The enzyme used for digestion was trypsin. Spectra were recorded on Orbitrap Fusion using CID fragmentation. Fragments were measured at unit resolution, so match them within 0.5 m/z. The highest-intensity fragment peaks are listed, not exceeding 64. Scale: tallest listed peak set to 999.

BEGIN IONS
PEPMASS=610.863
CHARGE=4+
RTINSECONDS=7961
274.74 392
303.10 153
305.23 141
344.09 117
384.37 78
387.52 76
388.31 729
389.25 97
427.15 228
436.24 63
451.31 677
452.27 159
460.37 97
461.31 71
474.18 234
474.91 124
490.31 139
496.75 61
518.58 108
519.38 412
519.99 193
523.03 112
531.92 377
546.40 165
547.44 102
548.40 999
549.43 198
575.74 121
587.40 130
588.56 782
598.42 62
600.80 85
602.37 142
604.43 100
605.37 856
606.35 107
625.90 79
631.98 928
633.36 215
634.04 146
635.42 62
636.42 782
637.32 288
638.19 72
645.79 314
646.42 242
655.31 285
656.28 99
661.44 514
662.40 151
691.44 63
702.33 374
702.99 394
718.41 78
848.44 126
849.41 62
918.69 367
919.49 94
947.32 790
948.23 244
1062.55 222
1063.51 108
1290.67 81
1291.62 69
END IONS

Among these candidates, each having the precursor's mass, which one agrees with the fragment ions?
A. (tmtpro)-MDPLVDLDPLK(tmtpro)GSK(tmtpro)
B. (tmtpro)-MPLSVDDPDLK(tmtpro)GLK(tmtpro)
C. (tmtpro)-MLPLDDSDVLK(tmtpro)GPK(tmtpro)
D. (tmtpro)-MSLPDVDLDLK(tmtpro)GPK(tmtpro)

D, peptide (tmtpro)-MSLPDVDLDLK(tmtpro)GPK(tmtpro).

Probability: 0.99
Ions assigned: y2++ (274.74), b1+ (436.24), y1+ (451.31), y1+ 13C (452.27), y7+++ (460.37), y4++ (519.38), b7++ (531.92), y2+ (548.40), y2+ 13C (549.43), y3-H2O+ (587.40), b8++ (588.56), y11+++ (602.37), y3+ (605.37), y3+ 13C (606.35), y6++ (633.36), b3+ (636.42), b3+ 13C (637.32), b9++ (645.79), b10++ (702.33), b5+ (848.44), b5+ 13C (849.41), b11++ (918.69), b12++ (947.32), b7+ (1062.55), b7+ 13C (1063.51), b9+ (1290.67), b9+ 13C (1291.62)